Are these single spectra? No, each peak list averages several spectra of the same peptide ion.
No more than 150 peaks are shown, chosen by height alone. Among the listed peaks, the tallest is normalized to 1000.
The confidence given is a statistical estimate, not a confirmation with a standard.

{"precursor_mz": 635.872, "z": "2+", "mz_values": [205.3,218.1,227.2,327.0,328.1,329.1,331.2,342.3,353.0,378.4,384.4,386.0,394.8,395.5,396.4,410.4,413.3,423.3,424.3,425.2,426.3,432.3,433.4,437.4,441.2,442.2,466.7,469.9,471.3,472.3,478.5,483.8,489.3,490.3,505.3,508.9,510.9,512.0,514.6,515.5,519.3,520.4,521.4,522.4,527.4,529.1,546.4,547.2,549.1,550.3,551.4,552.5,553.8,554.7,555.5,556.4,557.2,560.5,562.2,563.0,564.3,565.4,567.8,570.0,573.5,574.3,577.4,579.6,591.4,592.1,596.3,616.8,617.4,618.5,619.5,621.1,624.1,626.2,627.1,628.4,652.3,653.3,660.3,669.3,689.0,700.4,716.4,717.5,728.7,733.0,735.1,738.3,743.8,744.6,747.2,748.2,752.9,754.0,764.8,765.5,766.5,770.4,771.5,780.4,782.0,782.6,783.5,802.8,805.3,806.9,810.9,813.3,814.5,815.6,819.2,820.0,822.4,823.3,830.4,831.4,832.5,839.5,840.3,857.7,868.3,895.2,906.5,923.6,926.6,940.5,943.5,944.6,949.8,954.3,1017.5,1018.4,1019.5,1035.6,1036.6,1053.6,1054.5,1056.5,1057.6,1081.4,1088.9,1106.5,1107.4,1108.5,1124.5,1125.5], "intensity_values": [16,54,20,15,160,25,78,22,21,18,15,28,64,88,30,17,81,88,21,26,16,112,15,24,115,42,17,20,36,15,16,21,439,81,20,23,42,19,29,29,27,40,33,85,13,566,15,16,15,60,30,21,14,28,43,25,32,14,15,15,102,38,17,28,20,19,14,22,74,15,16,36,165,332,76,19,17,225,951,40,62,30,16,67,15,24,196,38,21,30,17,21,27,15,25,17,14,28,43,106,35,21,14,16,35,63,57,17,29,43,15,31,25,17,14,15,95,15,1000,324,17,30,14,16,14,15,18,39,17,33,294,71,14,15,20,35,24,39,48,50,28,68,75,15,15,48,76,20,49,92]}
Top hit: (me2)-ADLINNLGTIAK, 99%
Modifications: dimethylation on the N-terminus
Chemical formula: C56H99N15O18
Bonds covered: 10 of 11
Marked peaks:
y2	218.1
b3	328.1
y3	331.2
a4	413.3
b4-H2O	423.3
b4-H2O iso1	424.3
y4	432.3
y4 iso1	433.4
b4	441.2
b4 iso1	442.2
y5	489.3
y5 iso1	490.3
y10++	529.1
precursor-H2O++	627.1
b6-NH3	652.3
b6-NH3 iso1	653.3
b6	669.3
y7	716.4
y7 iso1	717.5
b7-NH3	765.5
b7-NH3 iso1	766.5
b8-NH3	822.4
b8-NH3 iso1	823.3
y8	830.4
y8 iso1	831.4
b8	839.5
b8 iso1	840.3
b9	940.5
y9	943.5
y9 iso1	944.6
b10-H2O	1035.6
b10-NH3	1036.6
b10	1053.6
b10 iso1	1054.5
y10	1056.5
b11-H2O	1106.5
b11	1124.5

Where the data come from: Sample organism: Plasmodium falciparum. The peptide ions were fragmented by CID. Fragment m/z values are accurate only to about 0.5.